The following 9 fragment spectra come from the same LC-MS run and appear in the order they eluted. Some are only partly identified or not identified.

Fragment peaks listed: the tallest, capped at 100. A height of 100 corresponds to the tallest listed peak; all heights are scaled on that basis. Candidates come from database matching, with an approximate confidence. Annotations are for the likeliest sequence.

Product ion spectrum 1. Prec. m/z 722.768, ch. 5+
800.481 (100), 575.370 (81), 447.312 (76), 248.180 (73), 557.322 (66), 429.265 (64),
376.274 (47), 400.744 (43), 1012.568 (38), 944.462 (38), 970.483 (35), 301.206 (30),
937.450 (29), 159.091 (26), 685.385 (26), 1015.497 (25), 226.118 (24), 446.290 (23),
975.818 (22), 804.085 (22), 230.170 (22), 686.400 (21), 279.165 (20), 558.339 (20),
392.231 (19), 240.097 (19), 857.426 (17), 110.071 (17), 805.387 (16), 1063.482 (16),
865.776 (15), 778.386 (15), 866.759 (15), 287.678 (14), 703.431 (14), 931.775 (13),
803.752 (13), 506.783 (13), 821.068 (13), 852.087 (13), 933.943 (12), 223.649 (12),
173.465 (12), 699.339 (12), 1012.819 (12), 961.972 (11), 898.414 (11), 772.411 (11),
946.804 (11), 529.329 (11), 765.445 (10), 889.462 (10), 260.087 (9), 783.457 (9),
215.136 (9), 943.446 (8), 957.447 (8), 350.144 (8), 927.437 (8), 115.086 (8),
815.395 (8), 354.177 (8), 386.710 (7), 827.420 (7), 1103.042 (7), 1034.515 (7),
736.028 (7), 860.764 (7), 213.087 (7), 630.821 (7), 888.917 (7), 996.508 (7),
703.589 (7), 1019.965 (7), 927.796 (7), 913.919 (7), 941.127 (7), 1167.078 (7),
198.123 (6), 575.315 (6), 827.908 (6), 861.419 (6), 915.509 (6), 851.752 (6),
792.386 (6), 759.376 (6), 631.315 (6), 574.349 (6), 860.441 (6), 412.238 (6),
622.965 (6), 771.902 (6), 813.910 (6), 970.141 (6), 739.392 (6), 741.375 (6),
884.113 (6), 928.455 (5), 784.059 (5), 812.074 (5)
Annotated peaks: 110.071 H immonium | 159.091 W immonium | 230.170 cleaved tag | 260.087 int(SGD) | 301.206 b_1 | 350.144 int(HPD) | 354.177 int(PQQ) | 376.274 y_1 | 392.231 y_5-NH3^2 | 400.744 y_5^2 | 447.312 y_2 | 506.783 y_7^2 | 558.339 y_3-NH3 | 575.315 y_8^2 | 575.370 y_3 | 686.400 y_4-NH3 | 703.431 y_4 | 771.902 y_11^2 | 783.457 y_5-NH3 | 800.481 y_5 | 827.420 y_12-NH3^2 | 915.509 y_6 | 961.972 y_14^2 | 1012.568 y_7
Best candidate: (tmt)-ARAQQQSGDAWGISHDQHQQHPDPQQAK(tmt) at M+2 85%; else anything else 15%
Elemental formula: C147[13C]8H237N49[15N]2O49 | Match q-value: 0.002 | Species: Chaetomium thermophilum | Observed mass: 3608.804 Da (M+2 peak) | Residues the ladder does not order: R2-S14, H15-Q17, H18-Q20

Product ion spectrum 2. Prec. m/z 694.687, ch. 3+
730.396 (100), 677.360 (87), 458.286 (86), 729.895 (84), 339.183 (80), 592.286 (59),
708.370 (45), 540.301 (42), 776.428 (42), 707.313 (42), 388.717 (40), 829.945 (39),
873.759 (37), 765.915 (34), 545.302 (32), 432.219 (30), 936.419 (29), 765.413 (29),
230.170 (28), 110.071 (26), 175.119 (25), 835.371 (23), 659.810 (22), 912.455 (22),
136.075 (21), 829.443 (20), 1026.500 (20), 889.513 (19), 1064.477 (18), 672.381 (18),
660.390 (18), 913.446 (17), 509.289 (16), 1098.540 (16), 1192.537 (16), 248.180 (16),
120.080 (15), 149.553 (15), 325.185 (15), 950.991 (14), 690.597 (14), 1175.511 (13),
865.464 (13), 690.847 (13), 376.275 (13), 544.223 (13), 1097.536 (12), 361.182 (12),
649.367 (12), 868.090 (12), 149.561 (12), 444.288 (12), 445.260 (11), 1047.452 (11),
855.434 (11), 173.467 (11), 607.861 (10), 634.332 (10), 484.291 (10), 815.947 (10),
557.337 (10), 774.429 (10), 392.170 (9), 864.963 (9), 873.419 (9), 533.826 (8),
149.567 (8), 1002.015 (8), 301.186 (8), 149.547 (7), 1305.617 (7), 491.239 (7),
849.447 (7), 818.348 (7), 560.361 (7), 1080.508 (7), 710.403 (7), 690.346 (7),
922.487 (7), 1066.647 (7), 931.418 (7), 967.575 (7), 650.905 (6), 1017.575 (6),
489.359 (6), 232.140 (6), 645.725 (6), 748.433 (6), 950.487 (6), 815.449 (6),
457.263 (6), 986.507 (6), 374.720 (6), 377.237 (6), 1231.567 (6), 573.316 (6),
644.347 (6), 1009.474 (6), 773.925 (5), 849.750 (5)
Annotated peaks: 110.071 H immonium | 120.080 F immonium | 136.075 Y immonium | 175.119 y_1 | 230.170 cleaved tag | 232.140 y_2 | 339.183 b_3^2 | 377.237 b_1 | 388.717 b_4^2 | 392.170 y_3 | 445.260 b_5^2 | 491.239 y_4 | 509.289 b_6^2 | 540.301 b_2 | 573.316 b_7^2 | 592.286 y_5 | 649.367 a_3 | 677.360 b_3 | 707.313 y_6 | 748.433 a_4 | 776.428 b_4 | 818.348 y_7-NH3 | 835.371 y_7 | 889.513 b_5 | 936.419 y_8 | 1017.575 b_6 | 1047.452 y_9-NH3 | 1064.477 y_9 | 1175.511 y_10-NH3 | 1192.537 y_10 | 1305.617 y_11
Best candidate: (tmt)-FYHVIQQTQN(deam)TVC(cam)GR at M+1 90%
Elemental formula: C88[13C]4H142N25[15N]O27S | Species: Chaetomium thermophilum | Observed mass: 2081.039 Da (M+1 peak) | Residues the ladder does not order: none

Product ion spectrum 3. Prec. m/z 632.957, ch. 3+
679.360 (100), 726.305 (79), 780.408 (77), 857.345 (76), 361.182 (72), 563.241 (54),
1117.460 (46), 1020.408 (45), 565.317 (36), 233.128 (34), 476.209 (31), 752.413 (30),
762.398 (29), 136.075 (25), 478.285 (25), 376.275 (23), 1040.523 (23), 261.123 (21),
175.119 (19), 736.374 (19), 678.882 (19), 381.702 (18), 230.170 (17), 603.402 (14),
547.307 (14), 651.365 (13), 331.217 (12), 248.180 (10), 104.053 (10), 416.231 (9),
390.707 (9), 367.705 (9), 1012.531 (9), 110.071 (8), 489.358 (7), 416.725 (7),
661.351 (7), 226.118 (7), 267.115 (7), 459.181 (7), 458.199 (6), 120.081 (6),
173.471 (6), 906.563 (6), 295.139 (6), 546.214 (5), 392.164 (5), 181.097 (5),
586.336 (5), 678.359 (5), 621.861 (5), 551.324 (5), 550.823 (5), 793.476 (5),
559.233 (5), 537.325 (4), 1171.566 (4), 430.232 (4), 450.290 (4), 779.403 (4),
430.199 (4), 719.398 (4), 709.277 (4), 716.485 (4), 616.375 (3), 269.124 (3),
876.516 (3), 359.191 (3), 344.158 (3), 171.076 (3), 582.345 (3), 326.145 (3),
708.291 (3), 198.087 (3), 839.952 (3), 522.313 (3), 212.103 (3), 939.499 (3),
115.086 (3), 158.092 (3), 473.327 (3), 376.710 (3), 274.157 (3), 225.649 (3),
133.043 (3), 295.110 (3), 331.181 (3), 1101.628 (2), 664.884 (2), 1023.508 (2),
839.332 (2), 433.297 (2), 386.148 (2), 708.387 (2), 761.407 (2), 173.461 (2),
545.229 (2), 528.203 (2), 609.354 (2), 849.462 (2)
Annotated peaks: 104.053 M immonium | 120.081 F immonium | 136.075 Y immonium | 158.092 y_1-NH3 | 175.119 y_1 | 181.097 y_3^2 | 230.170 cleaved tag | 233.128 int(PY-CO) | 261.123 int(PY) | 267.115 int(YM-CO) | 295.110 int(YM) | 331.217 b_1 | 344.158 y_3-NH3 | 361.182 y_3 | 392.164 int(PYM) | 450.290 a_2 | 458.199 y_4-H2O | 459.181 y_4-NH3 | 476.209 y_4 | 478.285 b_2 | 537.325 a_3 | 545.229 y_5-H2O | 546.214 y_5-NH3 | 547.307 b_3-H2O | 559.233 y_9^2 | 563.241 y_5 | 565.317 b_3 | 651.365 a_4 | 661.351 b_4-H2O | 679.360 b_4 | 708.291 y_6-H2O | 709.277 y_6-NH3 | 726.305 y_6 | 752.413 a_5 | 762.398 b_5-H2O | 780.408 b_5 | 839.332 y_7-H2O | 857.345 y_7 | 1012.531 a_7 | 1020.408 y_8 | 1040.523 b_7 | 1117.460 y_9 | 1171.566 b_8
Best candidate: (tmt)-TFSNTPYMYSN(deam)GER 99%
Elemental formula: C80[13C]4H122N19[15N]O28S | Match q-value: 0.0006 | Species: Chaetomium thermophilum | Observed mass: 1895.849 Da | Residues the ladder does not order: G12-E13

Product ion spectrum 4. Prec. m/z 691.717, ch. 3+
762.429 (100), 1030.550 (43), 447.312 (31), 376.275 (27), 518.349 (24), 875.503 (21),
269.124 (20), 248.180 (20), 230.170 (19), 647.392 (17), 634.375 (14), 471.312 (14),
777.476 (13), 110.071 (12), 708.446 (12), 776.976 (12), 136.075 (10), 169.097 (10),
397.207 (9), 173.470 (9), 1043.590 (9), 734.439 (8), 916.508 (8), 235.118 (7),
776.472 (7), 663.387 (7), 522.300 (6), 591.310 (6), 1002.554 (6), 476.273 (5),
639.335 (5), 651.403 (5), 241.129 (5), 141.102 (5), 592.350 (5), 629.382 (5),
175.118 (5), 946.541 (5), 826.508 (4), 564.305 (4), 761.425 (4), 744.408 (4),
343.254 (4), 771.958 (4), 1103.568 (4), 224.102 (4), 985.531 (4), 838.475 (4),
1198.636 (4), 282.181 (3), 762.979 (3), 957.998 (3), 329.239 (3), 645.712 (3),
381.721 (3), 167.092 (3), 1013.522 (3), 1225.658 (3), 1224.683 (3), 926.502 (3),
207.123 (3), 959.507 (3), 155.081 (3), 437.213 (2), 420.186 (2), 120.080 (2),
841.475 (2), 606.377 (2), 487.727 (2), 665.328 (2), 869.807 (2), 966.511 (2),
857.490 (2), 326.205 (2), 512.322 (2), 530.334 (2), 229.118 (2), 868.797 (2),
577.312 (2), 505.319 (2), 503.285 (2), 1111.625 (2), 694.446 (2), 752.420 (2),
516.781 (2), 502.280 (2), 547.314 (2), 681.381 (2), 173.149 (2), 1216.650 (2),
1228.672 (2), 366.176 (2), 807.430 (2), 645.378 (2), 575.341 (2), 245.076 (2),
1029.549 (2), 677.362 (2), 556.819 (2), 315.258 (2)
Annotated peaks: 136.075 Y immonium | 141.102 int(PA-CO) | 155.081 int(PG) | 169.097 int(PA) | 229.118 int(LD) | 230.170 cleaved tag | 245.076 int(DE) | 269.124 int(PGN) | 282.181 int(PAL) | 315.258 a_1 | 343.254 b_1 | 366.176 int(PGNP) | 376.275 y_1 | 397.207 int(PALD) | 420.186 int(QYQ) | 437.213 int(PGNPA) | 447.312 y_2 | 471.312 b_2 | 518.349 y_3 | 522.300 y_8^2 | 606.377 a_3 | 629.382 y_4-H2O | 634.375 b_3 | 647.392 y_4 | 734.439 a_4 | 744.408 y_5-H2O | 762.429 b_4 | 841.475 b_5-H2O | 857.490 y_6-H2O | 875.503 y_6 | 916.508 b_6 | 946.541 y_7 | 1002.554 a_7 | 1013.522 b_7-NH3 | 1030.550 b_7 | 1043.590 y_8 | 1198.636 b_9
Best candidate: (tmt)-IQYQPGNPALDEAAK(tmt) 99%
Elemental formula: C87[13C]8H151N21[15N]2O28 | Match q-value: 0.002 | Species: Chaetomium thermophilum | Observed mass: 2072.129 Da | Residues the ladder does not order: P5-G6, L10-D11

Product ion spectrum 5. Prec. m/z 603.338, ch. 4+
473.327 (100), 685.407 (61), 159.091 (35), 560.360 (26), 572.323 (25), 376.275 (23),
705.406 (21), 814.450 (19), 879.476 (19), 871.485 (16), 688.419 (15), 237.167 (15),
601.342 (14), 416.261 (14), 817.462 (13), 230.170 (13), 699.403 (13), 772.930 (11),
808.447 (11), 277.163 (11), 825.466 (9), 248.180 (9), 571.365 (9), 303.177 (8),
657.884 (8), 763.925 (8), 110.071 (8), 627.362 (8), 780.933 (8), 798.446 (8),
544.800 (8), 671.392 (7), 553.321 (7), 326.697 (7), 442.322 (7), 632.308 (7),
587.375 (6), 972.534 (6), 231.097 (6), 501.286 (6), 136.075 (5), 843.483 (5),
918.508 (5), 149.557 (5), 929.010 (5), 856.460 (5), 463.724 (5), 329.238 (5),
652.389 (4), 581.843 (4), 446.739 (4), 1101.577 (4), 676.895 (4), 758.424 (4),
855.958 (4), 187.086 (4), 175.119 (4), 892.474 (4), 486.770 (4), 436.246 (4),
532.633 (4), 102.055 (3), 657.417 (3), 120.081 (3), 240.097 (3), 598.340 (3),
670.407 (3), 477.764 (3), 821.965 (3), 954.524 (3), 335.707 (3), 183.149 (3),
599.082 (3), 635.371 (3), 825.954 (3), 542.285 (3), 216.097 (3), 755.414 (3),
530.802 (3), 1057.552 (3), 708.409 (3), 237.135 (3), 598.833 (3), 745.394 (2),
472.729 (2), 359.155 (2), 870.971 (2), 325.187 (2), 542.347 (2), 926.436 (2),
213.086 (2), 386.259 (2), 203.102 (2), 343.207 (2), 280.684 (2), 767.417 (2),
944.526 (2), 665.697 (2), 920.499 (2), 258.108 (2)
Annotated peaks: 102.055 E immonium | 110.071 H immonium | 159.091 W immonium | 175.119 y_1 | 230.170 cleaved tag | 277.163 y_5^2 | 303.177 y_3 | 326.697 y_6^2 | 329.238 b_1 | 416.261 y_4 | 442.322 b_2 | 532.633 y_12^3 | 553.321 y_5 | 571.365 b_3 | 598.833 parent-NH3^4 | 599.082 parent-NH3^4 iso1 | 627.362 y_9^2 | 652.389 y_6 | 676.895 y_10^2 | 705.406 y_11^2 | 767.417 y_7 | 798.446 y_12^2 | 814.450 b_5 | 821.965 b_10^2 | 855.958 y_13^2 | 856.460 y_13^2 iso1 | 870.971 b_11-NH3^2 | 879.476 b_11^2 | 920.499 b_12-NH3^2 | 929.010 b_12^2 | 1057.552 b_7
Best candidate: (tmt)-VLEQDWGVK(tmt)EDVHIAGR at M+1 99%
Elemental formula: C102[13C]8H175N27[15N]2O31 | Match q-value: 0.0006 | Species: Chaetomium thermophilum | Observed mass: 2409.323 Da (M+1 peak) | Residues the ladder does not order: K9-E10, A15-G16

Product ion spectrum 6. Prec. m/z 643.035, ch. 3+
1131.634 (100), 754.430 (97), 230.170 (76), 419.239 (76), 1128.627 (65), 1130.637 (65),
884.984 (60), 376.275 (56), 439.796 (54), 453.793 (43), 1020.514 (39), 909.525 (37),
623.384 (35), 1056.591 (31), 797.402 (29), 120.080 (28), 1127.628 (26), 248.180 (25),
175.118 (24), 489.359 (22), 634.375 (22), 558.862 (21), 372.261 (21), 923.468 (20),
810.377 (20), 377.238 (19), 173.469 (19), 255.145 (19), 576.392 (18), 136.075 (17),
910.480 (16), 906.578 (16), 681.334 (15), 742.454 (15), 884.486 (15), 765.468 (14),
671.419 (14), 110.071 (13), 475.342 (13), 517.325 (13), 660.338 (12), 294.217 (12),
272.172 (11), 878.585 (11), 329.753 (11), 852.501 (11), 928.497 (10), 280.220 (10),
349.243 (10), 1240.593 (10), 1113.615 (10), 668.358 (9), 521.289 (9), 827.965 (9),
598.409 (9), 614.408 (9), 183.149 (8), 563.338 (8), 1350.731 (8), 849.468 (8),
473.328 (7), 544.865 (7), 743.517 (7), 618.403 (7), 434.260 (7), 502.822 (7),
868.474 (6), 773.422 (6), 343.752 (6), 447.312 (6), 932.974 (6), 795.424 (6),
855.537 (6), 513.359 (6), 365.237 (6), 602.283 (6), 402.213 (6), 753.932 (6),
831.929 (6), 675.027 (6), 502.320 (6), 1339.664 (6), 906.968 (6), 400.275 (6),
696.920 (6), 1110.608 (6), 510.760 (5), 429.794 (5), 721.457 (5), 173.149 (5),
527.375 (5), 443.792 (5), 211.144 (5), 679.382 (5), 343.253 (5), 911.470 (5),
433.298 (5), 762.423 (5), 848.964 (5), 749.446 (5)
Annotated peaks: 120.080 F immonium | 136.075 Y immonium | 175.118 y_1 | 230.170 cleaved tag | 255.145 y_2-NH3 | 272.172 y_2 | 294.217 b_1^2 | 343.752 b_2^2 | 372.261 b_3^2 | 402.213 y_3-NH3 | 419.239 y_3 | 453.793 b_4^2 | 502.320 b_5^2 | 502.822 b_5^2 iso1 | 510.760 y_8^2 | 558.862 b_6^2 | 602.283 int(PLEFD) | 623.384 b_7^2 | 681.334 y_5 | 696.920 b_8^2 | 743.517 b_3 | 754.430 b_9^2 | 810.377 y_6 | 827.965 b_10^2 | 878.585 a_4 | 906.578 b_4 | 923.468 y_7 | 1020.514 y_8 | 1240.593 y_10 | 1339.664 y_11
Best candidate: (tmt)-K(tmt)VGYPLEFDFPR at M+1 99%
Elemental formula: C87[13C]8H142N18[15N]2O22 | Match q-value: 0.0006 | Species: Chaetomium thermophilum | Observed mass: 1926.083 Da (M+1 peak) | Residues the ladder does not order: none

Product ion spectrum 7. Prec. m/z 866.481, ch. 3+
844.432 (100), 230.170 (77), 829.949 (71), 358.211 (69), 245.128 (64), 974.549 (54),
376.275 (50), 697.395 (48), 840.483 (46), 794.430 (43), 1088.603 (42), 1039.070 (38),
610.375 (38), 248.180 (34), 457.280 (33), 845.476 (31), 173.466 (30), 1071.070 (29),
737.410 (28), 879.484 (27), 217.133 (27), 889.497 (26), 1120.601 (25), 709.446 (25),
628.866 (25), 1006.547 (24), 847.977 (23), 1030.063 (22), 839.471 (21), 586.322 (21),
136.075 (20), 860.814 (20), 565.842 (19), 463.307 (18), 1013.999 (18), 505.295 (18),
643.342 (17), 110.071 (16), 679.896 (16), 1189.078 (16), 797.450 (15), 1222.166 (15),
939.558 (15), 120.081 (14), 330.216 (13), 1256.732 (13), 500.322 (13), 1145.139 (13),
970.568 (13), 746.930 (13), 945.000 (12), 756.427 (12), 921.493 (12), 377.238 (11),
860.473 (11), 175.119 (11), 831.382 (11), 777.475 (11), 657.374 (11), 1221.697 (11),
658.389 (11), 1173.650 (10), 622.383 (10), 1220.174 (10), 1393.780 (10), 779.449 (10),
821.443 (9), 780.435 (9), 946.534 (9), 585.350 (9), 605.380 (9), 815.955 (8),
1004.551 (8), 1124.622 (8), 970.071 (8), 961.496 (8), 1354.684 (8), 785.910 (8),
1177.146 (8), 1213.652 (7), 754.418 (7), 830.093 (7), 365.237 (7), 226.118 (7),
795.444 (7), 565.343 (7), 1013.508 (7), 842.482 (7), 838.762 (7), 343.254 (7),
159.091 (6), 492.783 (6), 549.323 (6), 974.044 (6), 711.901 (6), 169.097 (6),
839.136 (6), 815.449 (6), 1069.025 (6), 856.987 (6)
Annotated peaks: 120.081 F immonium | 230.170 cleaved tag | 376.275 y_1 | 463.307 y_2 | 565.842 b_5^2 | 610.375 y_3 | 622.383 b_6^2 | 679.896 b_7^2 | 709.446 y_4 | 737.410 b_8^2 | 785.910 b_9-NH3^2 | 794.430 b_9^2 | 821.443 b_10-NH3^2 | 829.949 b_10^2 | 840.483 y_5 | 860.473 parent-H2O^3 | 860.814 parent-NH3^3 | 879.484 b_11^2 | 939.558 y_6 | 945.000 b_12^2 | 1124.622 y_8 | 1354.684 y_10
Best candidate: (tmt)-K(tmt)VQQM(cam)IDDNAVMVFSK(tmt) 45%; else anything else 55%
Observed mass: 2596.421 Da

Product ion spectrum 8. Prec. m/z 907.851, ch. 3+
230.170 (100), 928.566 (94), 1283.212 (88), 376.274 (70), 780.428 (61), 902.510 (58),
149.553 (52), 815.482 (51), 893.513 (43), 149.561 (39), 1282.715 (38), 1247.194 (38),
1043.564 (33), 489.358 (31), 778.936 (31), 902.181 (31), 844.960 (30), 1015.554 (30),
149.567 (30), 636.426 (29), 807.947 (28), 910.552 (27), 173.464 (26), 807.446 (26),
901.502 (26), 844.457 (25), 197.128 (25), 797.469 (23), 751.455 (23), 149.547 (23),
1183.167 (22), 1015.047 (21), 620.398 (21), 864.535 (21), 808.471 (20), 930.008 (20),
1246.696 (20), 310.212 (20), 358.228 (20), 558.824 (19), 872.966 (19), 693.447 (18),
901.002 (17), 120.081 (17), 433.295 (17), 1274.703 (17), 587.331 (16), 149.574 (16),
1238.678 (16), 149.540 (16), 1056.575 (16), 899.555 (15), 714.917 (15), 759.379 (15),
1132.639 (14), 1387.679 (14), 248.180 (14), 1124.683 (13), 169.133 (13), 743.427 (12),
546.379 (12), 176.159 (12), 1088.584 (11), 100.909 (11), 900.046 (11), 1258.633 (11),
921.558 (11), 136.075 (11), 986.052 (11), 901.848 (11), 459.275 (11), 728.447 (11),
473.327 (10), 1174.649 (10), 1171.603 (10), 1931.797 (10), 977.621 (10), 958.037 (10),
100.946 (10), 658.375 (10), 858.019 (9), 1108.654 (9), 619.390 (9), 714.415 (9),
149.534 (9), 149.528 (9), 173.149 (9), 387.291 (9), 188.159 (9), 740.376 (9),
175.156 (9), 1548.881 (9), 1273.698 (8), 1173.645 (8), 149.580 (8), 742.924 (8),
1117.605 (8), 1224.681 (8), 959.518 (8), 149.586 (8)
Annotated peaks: none made
Best candidate: unidentified
Observed mass: 2720.531 Da

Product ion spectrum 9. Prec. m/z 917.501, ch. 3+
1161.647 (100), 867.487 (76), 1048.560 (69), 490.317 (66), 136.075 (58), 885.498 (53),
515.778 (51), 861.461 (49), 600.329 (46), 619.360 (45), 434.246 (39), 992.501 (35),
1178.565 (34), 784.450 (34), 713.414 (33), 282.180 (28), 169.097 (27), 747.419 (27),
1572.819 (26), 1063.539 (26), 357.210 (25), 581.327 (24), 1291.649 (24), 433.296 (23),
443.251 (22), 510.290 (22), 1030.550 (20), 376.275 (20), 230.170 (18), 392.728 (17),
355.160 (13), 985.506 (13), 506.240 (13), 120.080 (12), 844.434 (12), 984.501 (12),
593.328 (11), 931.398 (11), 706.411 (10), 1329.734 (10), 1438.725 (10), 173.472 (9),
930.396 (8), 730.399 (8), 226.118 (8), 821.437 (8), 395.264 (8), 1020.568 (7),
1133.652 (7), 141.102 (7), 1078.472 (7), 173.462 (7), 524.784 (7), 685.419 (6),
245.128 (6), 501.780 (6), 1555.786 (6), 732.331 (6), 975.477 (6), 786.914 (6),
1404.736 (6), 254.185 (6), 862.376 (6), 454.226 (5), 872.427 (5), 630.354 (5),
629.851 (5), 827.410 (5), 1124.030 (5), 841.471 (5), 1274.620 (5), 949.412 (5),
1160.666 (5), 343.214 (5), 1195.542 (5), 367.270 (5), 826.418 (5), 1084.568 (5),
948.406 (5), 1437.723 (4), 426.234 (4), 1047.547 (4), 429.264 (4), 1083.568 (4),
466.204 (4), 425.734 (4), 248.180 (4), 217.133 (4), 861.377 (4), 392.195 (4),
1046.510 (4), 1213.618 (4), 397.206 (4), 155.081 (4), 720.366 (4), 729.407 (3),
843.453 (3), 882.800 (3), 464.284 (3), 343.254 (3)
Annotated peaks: 136.075 Y immonium | 230.170 cleaved tag | 376.275 y_1 | 429.264 b_3 | 433.296 y_2 | 490.317 y_3 | 600.329 b_5 | 619.360 y_4 | 685.419 a_6 | 713.414 b_6 | 729.407 y_5-H2O | 747.419 y_5 | 784.450 b_7 | 843.453 y_6-H2O | 844.434 y_6-NH3 | 861.461 y_6 | 867.487 b_8-H2O | 885.498 b_8 | 975.477 y_7-NH3 | 992.501 y_7 | 1020.568 a_9 | 1030.550 b_9-H2O | 1046.510 y_8-NH3 | 1048.560 b_9 | 1063.539 y_8 | 1133.652 a_10 | 1161.647 b_10 | 1178.565 y_9 | 1274.620 y_10-NH3 | 1291.649 y_10 | 1404.736 y_11
Best candidate: (tmt)-AGAGNIATYLP(ox)AILDAMNQEGGK(tmt) at M+1 90%
Elemental formula: C114[13C]8H199N29[15N]2O38S | Species: Chaetomium thermophilum | Observed mass: 2749.481 Da (M+1 peak) | Residues the ladder does not order: A1-A3, G4-N5, P11-A12

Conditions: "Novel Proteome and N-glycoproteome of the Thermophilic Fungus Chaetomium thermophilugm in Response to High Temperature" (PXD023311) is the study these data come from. The sample under study is from Thermochaetoides thermophila. Conditions of this sample: strain: CGMCC 3.17990; material: mycelium; medium: CCM medium; time: 3 days growth; temperature: 30, 50 and 55 °C mixed in one TMT set; fraction: 16. Digest: trypsin. The peptide ions were fragmented by HCD; the mass spectrometer was Q Exactive Plus.